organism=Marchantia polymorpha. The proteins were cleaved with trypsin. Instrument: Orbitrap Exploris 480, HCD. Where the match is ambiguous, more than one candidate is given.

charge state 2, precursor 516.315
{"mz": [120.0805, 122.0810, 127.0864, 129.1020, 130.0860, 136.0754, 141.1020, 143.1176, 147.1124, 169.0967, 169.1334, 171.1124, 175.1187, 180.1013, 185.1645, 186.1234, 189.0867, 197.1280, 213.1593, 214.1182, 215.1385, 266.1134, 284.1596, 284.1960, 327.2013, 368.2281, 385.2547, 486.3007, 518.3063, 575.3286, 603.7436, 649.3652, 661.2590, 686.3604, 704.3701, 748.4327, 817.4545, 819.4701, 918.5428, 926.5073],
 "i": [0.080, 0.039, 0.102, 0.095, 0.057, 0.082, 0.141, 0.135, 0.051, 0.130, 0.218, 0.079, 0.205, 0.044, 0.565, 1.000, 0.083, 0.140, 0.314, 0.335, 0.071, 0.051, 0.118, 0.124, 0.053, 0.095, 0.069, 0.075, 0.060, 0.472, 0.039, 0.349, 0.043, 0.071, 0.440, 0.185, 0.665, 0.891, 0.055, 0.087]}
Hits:
1. LVAVYTPIR (confidence 99%)
PTMs: none; Molecular formula: C49H82N12O12; Backbone bonds with an ion: 7 of 8; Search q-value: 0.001; Protein: Ig-like domain-containing protein (MARPO_0023s0068, A0A2R6XCJ3); Taxon: Marchantia polymorpha; Residues the ladder does not order: P7-I8
Fragment assignments:
m/z 175.1187: y1+
m/z 385.2547: y3+
m/z 486.3007: y4+
m/z 649.3652: y5+
m/z 748.4327: y6+
m/z 819.4701: y7+
m/z 918.5428: y8+
m/z 213.1593: b2+
m/z 284.1960: b3+
m/z 368.2281: y3-NH3+
m/z 185.1645: a2+
m/z 136.0754: immonium Y